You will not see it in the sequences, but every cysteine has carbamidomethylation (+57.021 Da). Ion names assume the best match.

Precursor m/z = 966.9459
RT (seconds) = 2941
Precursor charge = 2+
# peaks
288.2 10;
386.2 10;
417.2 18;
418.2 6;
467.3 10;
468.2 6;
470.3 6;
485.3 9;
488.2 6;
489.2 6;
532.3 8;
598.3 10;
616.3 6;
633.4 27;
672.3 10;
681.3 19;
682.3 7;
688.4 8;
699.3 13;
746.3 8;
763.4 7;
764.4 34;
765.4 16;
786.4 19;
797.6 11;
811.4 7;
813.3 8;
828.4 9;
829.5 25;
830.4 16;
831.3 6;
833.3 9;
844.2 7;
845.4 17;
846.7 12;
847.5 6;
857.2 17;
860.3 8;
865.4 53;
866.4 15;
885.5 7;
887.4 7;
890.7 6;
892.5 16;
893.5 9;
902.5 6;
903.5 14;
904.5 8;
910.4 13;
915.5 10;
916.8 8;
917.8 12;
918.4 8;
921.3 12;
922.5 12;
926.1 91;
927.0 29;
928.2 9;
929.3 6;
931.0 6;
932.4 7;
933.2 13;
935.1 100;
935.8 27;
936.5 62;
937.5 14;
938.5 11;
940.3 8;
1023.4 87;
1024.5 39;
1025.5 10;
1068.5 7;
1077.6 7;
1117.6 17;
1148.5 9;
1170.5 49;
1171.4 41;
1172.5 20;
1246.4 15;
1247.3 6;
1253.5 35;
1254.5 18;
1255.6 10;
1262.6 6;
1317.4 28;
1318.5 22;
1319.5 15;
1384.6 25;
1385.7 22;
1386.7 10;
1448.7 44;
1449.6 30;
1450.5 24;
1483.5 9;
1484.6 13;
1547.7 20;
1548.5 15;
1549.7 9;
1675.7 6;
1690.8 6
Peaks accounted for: 288.2 [y(2) +LR]; 417.2 [y(3) +E]; 532.3 [y(4) +D]; 633.4 [y(5) +T]; 764.4 [y(6) +M]; 865.4 [y(7) +T]; 936.5 [y(8) +A]; 1023.4 [y(9) +S]; 1170.5 [y(10) +F]; 1317.4 [y(11) +M[Oxidation]]; 1448.7 [y(12) +M]; 1547.7 [y(13) +V]; 1675.7 [y(14) +Q]; 902.5 [y(15)^2 +K]; 386.2 [b(3) +EKQ]; 485.3 [b(4) +V]; 763.4 [b(6) +MM[Oxidation]]; 910.4 [b(7) +F]; 1068.5 [b(9) +SA]; 847.5 [y(7)-18]; 918.4 [y(8)-18]; 467.3 [b(4)-18]; 598.3 [b(5)-18]; 892.5 [b(7)-18]; 1384.6 [b(12)-17]; 418.2 [y(3) 13C]; 765.4 [y(6) 13C]; 866.4 [y(7) 13C]; 893.5 [b(7)-18 13C]; 937.5 [y(8) 13C]; 1024.5 [y(9) 13C]; 1171.4 [y(10) 13C]; 1318.5 [y(11) 13C]; 1385.7 [b(12)-17 13C]; 1449.6 [y(12) 13C]; 1548.5 [y(13) 13C]
Proposed peptide: EKQVMM[Oxidation]FSATMTDELR
How sure: 95%
Lower-ranked matches: nothing close
Modified residues: oxidation on M6 | Elemental formula: C80H133N21O28S3 | Precursor mass error: -1.0 ppm | Matched intensity: 47% | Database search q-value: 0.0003 | Protein match: RNA helicase (TCDM_04204, V5B1V6) | Residues: 217-232 | Neutral mass: 1931.877 Da | Residues the ladder does not order: L15-R16

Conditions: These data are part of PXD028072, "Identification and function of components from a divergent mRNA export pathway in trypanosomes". organism=Trypanosoma cruzi Dm28c. The study looks for protein interactors of the mRNA export factors TcSub2 and TceIF4AIII in Trypanosoma cruzi, to find new parts of the trypanosome mRNA maturation and export machinery. Each bait purification is paired with a wild-type control purification. Sample details: strain: Dm28c; treatment: pull-down bait TcSub2. Proteolysis was carried out with trypsin. Run on LTQ Orbitrap XL ETD. Fragments were measured at unit resolution, so match them within 0.5 m/z.